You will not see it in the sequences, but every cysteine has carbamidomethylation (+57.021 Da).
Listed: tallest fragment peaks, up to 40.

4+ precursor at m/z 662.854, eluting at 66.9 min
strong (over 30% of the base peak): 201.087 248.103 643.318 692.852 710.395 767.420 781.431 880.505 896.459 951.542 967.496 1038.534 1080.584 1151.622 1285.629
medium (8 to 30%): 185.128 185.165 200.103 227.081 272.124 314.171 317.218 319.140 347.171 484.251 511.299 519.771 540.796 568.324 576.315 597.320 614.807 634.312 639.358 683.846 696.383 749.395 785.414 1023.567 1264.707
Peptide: GAALFHVALAEALVGW[Trp->Kynurenin]AADAAQGHGLK
Posterior probability: 90%
Molecular formula: C120H186N34O34
Calculated mass: 2647.3871 Da
Bonds covered: 19 of 26
Measured neutral mass: 2647.387 Da
Residues the ladder does not order: G1-A3, L4-H6, G23-H24, G25-K27
Fragment ions: {"967.496": "y10", "643.318": "y13++", "1038.534": "y11", "1151.622": "b12", "896.459": "y9", "880.505": "b9", "1080.584": "b11", "951.542": "b10", "767.420": "b8", "781.431": "y8", "692.852": "y14++", "710.395": "y7", "1285.629": "y13", "201.087": "int AE", "248.103": "int GW[Trp->Kynurenin]", "696.383": "b7", "639.358": "y6", "511.299": "y5", "540.796": "b11++", "634.312": "y13-H2O++", "576.315": "b12++", "319.140": "int GW[Trp->Kynurenin]A", "749.395": "y15++", "519.771": "y11++", "317.218": "y3", "185.128": "int AL", "200.103": "b3", "347.171": "int VGW[Trp->Kynurenin]", "1264.707": "b13", "272.124": "int AEA", "484.251": "y10++", "314.171": "int LAE", "614.807": "y12++", "683.846": "y14-H2O++", "597.320": "b6"}

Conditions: The sample originates from Cupriavidus necator H16. Experimental condition: strain: H16 (DSM 428); genome: GCA_000009285.2; material: whole cells; setting: chemostat steady state; medium: minimal medium, ammonium limitation (fructose carbon source); dilution rate: 0.25 per hour. Proteolysis: trypsin. Instrument used: Q Exactive HF. Fragmentation used: HCD.